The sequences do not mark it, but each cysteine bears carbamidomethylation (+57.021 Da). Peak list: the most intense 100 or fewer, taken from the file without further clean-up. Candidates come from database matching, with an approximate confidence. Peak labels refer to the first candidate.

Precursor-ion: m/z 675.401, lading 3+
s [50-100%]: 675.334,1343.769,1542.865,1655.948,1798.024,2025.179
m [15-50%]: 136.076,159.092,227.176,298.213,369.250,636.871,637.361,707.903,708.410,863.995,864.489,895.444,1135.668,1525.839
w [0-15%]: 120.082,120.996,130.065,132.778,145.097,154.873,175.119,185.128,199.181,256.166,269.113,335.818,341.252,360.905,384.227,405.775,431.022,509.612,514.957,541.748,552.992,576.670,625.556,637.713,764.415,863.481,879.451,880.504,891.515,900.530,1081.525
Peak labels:
175.119 y1
185.128 LA internal
199.181 a2
227.176 b2
256.166 LAA internal
298.213 b3
341.252 a4
369.250 b4
384.227 AALQ internal
636.871 y13++
707.903 y15++
708.410 y15++ isotope
863.481 y9-NH3
863.995 y18++
864.489 y18++ isotope
1135.668 y12
1343.769 y14
1525.839 y16-NH3
1542.865 y16
1655.948 y17
1798.024 y19
Peptide candidates: {"LLAALQAAHAALPAAAARPAR": "near certain"}
PTMs: none | Formula: C90H154N30O23 | Calculated monoisotopic mass: 2023.1803 Da | Organism: Trichoplusia ni | Order taken from the database: A10-A20

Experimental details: The study covers Spodoptera frugiperda and Trichoplusia ni. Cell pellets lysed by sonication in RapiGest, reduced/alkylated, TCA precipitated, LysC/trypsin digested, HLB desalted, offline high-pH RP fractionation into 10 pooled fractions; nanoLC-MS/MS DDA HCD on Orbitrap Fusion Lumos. Protease: trypsin. Fragment m/z values are singly charged equivalents where a charge could be assigned, and as recorded otherwise.